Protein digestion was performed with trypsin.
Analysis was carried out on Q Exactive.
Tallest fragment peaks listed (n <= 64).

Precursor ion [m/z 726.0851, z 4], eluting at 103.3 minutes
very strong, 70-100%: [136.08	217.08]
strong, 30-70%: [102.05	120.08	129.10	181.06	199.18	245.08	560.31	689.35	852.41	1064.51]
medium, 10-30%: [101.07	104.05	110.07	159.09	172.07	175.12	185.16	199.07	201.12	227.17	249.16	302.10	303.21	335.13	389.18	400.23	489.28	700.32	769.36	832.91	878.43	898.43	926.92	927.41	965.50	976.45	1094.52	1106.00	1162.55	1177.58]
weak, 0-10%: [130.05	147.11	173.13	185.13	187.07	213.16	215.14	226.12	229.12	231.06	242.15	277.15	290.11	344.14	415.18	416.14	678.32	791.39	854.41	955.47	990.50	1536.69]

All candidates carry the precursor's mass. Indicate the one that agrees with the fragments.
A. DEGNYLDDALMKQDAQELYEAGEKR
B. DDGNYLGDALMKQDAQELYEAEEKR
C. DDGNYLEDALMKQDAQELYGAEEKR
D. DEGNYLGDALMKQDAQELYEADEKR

Option A.

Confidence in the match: secure, 99%
Fragment assignments:
ion	m/z
y1	175.12
y2	303.21
y4	489.28
y5	560.31
y6	689.35
y7	852.41
y8	965.50
y9	1094.52
y14++	832.91
y15++	898.43
y17++	990.50
b2	245.08
b3	302.10
b4	416.14
a2	217.08
int GN	172.07
int AL	185.13
int EG	187.07
int LD-CO	201.12
int LD	229.12
int DD	231.06
int YL-CO	249.16
int YL	277.15
int GNY	335.13
int LDD	344.14
int LDDA	415.18
imm Q	101.07
imm E	102.05
imm M	104.05
imm Y	136.08